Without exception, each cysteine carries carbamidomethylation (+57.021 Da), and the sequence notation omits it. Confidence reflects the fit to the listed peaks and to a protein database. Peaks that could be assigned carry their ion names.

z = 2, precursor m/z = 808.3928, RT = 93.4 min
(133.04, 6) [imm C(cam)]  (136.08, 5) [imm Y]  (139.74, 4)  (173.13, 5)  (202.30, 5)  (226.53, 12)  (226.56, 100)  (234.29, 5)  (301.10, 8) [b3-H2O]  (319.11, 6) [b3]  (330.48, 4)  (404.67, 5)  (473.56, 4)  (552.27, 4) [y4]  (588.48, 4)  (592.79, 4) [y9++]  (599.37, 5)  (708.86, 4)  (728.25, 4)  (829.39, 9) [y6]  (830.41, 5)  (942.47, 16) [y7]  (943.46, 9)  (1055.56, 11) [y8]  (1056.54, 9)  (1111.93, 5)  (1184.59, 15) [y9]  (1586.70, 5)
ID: ASCLEILNYFTER
Probability correct: 99%
Theoretical neutral mass: 1614.7712 Da
Bond coverage: 6 of 12
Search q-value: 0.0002
Measured neutral mass: 1614.771 Da
Residues the ladder does not order: A1-C3, N8-Y9, F10-R13

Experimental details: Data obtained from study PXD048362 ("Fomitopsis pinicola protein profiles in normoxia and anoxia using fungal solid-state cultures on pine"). This one is from Fomitopsis pinicola. Protein digestion was performed with trypsin. The mass spectrometer was Orbitrap Exploris 480.